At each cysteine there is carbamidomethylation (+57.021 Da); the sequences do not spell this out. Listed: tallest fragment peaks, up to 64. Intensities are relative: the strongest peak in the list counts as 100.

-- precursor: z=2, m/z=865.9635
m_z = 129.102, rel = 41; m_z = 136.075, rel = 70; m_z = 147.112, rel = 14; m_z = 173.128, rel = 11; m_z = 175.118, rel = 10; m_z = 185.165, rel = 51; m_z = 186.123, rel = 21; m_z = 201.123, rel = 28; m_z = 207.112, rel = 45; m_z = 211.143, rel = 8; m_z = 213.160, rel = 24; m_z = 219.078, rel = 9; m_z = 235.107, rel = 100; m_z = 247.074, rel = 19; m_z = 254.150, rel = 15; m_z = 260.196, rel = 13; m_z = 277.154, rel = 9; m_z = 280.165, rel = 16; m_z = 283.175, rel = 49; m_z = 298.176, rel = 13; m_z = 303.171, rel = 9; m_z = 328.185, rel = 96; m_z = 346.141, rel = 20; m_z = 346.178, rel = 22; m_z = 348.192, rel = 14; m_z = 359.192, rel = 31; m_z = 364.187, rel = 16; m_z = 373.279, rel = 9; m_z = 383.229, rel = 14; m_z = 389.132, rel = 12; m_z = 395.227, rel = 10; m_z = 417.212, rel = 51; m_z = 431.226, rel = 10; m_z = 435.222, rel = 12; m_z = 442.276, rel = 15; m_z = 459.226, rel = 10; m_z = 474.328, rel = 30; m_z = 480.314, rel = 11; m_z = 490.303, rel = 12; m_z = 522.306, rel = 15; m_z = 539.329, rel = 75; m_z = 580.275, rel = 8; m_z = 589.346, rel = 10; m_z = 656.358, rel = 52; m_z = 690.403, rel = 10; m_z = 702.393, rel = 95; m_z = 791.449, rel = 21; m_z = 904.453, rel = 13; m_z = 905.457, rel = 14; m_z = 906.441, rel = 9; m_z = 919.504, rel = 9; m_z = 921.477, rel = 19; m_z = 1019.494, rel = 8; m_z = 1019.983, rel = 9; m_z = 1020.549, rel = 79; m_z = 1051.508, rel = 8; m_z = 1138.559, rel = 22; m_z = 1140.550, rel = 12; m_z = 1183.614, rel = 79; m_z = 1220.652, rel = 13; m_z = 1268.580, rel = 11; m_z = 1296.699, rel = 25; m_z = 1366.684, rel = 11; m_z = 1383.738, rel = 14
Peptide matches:
#1 YALSLYTQTTDTLIK (0.99)
PTMs: none
Molecular formula: C79H127N17O26
Calculated mass: 1729.9138 Da
Share of listed intensity explained: 41%
Bond coverage: 13 of 14
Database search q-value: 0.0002
What each peak is: 235.11 b2+ | 1183.61 y10+ | 1020.55 y9+ | 136.08 imm. Y | 417.21 b4-H2O+ | 207.11 a2+ | 129.10 y1-H2O+ | 474.33 y4+ | 1296.70 y11+ | 791.45 y7+ | 364.19 internal-SLY | 1383.74 y12+ | 348.19 b3+ | 147.11 y1+ | 260.20 y2+ | 435.22 b4+ | 589.35 y5+ | 690.40 y6+ | 919.50 y8+ | 373.28 y3+

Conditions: Peptides were produced with trypsin as the protease. Instrument | Orbitrap Fusion Lumos.